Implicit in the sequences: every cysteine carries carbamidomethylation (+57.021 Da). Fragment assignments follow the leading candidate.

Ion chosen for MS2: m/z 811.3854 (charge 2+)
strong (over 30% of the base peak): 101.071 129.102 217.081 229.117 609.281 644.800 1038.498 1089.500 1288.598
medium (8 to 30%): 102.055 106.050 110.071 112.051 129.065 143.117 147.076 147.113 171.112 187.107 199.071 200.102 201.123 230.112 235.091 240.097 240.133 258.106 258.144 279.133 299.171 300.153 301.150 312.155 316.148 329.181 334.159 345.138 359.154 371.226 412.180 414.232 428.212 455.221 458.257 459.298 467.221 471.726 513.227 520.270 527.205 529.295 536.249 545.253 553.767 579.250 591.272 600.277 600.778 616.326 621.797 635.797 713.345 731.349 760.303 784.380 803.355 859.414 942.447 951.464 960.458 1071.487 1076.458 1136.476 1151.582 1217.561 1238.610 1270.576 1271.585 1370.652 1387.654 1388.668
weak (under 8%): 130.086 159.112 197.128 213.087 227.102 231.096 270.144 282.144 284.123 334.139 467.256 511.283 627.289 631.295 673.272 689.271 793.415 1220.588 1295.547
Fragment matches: y1 +S = 106.050; y2 +E = 235.091; y3 +V = 334.159; b2 +KE = 258.144; b3 +L = 371.226; b4 +S = 458.257; b5 +A = 529.295; b6 +S = 616.326; b7 +N[Deamidated] = 731.349; b9 +GA = 859.414; b10 +T = 960.458; b11 +E = 1089.500; b11^2 = 545.253; b12 +Q = 1217.561; b12^2 = 609.281; b13 +A = 1288.598; b13^2 = 644.800; b14 +V = 1387.654; y2-H2O = 217.081; y3-H2O = 316.148; b2-H2O = 240.133; b5-H2O = 511.283; b7-H2O = 713.345; b10-H2O = 942.447; b10-H2O^2 = 471.726; b11-H2O = 1071.487; b11-H2O^2 = 536.249; b12-H2O^2 = 600.277; b13-H2O = 1270.576; b13-H2O^2 = 635.797; internal GA = 129.065; internal AV-CO = 143.117; internal AV = 171.112; internal QA = 200.102; internal LS = 201.123; internal TE-H2O = 213.087; internal VE = 229.117; internal GAT = 230.112; internal TE = 231.096; internal EQ-H2O = 240.097; internal EQ = 258.106; internal AVE-H2O = 282.144; internal QAV = 299.171; internal AVE = 300.153; internal N[Deamidated]GAT = 345.138; internal TEQ = 359.154; internal EQAV = 428.212; immonium Q = 101.071; immonium E = 102.055; b13-H2O M+1 = 1271.585; b14 M+1 = 1388.668
Possible identities:
1) KELSASN[Deamidated]GATEQAVES, 98%
Modified residues: deamidation on N7
Explained intensity: 62%
Bonds covered: 13 of 15
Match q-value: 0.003
From protein: Neurofilament heavy polypeptide-like (LOC116292347, A0A6P8HI19)
Position in protein: 124-139
Order not shown by the fragments: K1-E2, G8-A9

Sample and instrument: The sample was sourced from Actinia fragacea. Recorded for this sample: extract: SDT buffer protein extract, trypsin digest. The digestion used trypsin. The instrument was Q Exactive HF.